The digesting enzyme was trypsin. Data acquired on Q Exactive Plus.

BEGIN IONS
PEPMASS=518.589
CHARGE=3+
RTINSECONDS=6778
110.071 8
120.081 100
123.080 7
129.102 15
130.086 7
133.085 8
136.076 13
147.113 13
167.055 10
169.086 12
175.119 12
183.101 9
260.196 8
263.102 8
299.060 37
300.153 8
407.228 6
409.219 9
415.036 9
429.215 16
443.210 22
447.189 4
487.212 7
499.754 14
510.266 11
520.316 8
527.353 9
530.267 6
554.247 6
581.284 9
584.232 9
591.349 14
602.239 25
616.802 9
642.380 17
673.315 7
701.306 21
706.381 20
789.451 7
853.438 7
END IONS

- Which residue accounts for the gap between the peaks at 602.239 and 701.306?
  The spacing of 99.067 matches valine (V), whose residue mass is 99.068.

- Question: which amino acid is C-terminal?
  Lysine, written K.

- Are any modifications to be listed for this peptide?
  Yes, it carries oxidation on M11.

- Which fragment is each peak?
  {"imm(F)": 120.081, "y1-H2O+": 129.102, "y1-NH3+": 130.086, "y1+": 147.113, "y2+": 260.196, "int FD": 263.102, "int DAL": 300.153, "y3+": 407.228, "int DALM(ox)": 447.189, "b4+": 487.212, "y4+": 520.316, "y5-CH4SO+": 527.353, "b5-H2O+": 584.232, "y5+": 591.349, "b5+": 602.239, "y6-CH4SO+": 642.380, "a6+": 673.315, "b6+": 701.306, "y6+": 706.381, "y7-CH4SO+": 789.451, "y7+": 853.438}

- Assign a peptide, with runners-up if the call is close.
  KENDDVFDALM(ox)LK (very strong)

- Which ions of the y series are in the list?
  y1, y2, y3, y4, y5, y6 and y7.

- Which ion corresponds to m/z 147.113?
  The m/z 147.113 peak is y1+, meaning the last residue (K), charge 1+.

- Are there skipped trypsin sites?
  Cleavage did not occur after K1; the total is 1.